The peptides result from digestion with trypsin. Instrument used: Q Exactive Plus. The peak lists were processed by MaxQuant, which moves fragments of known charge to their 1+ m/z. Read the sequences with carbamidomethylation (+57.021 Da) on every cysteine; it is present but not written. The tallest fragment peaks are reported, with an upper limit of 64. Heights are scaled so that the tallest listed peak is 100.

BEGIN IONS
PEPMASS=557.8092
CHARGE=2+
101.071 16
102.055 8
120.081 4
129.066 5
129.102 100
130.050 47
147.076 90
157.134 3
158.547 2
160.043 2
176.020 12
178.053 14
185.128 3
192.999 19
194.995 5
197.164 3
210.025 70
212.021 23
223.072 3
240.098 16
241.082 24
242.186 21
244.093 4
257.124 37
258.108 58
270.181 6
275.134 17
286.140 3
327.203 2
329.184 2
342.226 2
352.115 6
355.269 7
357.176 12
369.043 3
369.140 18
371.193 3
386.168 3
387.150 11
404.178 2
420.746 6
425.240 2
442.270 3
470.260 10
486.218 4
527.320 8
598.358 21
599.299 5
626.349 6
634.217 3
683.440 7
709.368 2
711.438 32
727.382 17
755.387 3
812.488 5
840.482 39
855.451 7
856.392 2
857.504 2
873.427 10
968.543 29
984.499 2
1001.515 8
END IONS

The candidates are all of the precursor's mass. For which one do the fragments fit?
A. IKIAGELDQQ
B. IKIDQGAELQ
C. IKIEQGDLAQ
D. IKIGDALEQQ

D, IKIGDALEQQ. The b and y ion matches total 9 for A, 8 for B, 6 for C and 13 for D.

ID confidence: confident, 99%
Ions assigned:
147.076  y(1)
275.134  y(2)
404.178  y(3)
873.427  y(8)
1001.515  y(9)
242.186  b(2)
355.269  b(3)
527.320  b(5)
598.358  b(6)
711.438  b(7)
840.482  b(8)
420.746  b(8)^2
968.543  b(9)
129.066  y(1)-18
130.050  y(1)-17
257.124  y(2)-18
258.108  y(2)-17
386.168  y(3)-18
387.150  y(3)-17
856.392  y(8)-17
984.499  y(9)-17
683.440  a(7)
812.488  a(8)
157.134  int. AL-28
185.128  int. AL
244.093  int. GDA
286.140  int. IGD
357.176  int. IGDA
371.193  int. LEQ
101.071  Imm-Q
102.055  Imm-E